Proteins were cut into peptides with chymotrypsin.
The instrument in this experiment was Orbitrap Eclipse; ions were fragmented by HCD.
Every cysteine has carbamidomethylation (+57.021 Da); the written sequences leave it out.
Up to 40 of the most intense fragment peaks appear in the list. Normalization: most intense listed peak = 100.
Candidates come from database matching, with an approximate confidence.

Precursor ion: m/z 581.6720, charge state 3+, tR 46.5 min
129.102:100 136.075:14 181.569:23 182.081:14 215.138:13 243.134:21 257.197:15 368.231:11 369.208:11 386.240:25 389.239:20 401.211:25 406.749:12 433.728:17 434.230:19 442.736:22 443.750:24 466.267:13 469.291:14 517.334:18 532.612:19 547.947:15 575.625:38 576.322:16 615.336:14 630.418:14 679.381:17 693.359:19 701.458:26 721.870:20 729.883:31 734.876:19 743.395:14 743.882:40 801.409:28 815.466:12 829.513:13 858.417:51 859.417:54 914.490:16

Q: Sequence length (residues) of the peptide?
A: The peptide is 16 residues long.

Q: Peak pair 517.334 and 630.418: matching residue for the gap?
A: Measured gap 113.084 versus residue mass 113.084: a match to leucine or isoleucine (L/I).

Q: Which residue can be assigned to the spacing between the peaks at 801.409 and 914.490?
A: The two peaks differ by 113.081; this matches leucine or isoleucine (L/I), residue mass 113.084.

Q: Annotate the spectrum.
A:
y3 +KEL	389.239
y4 +K	517.334
y5 +I	630.418
y6 +A	701.458
y7 +Q	829.513
y11 2+	615.336
y12 2+ +K	679.381
b4	386.240
b8	801.409
b8 2+	401.211
b9 +L	914.490
y2-H2O	243.134
y7-NH3 2+	406.749
b4-H2O	368.231
b4-NH3	369.208

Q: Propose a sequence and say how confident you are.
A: SGKLKGDDLQAIKKEL
Certainty: 99%